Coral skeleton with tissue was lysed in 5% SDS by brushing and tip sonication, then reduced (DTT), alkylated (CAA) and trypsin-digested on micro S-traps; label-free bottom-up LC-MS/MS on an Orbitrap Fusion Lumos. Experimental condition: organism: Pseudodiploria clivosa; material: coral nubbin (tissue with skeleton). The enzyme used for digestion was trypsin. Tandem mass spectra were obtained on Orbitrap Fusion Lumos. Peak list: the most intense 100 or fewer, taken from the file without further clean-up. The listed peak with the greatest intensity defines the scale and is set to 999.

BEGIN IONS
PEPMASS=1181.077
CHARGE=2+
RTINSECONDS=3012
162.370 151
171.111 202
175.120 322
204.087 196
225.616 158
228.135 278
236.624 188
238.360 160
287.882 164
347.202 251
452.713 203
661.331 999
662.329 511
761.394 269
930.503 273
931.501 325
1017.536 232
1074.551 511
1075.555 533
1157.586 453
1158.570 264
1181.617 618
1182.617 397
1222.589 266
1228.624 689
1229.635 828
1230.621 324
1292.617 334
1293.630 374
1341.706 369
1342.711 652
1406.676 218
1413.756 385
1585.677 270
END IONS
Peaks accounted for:
175.120,y1
347.202,y3
661.331,y6
930.503,y9
1017.536,y10
1074.551,y11
171.111,b2
228.135,b3
662.329,y6 isotope
1075.555,y11 isotope
Best match: GLGLDENGDALTMGSGLVGQETAR
Reliability: 0.90
PTMs: none
Matched intensity: 33%
Backbone bonds with an ion: 8 of 23
Neutral mass: 2360.139 Da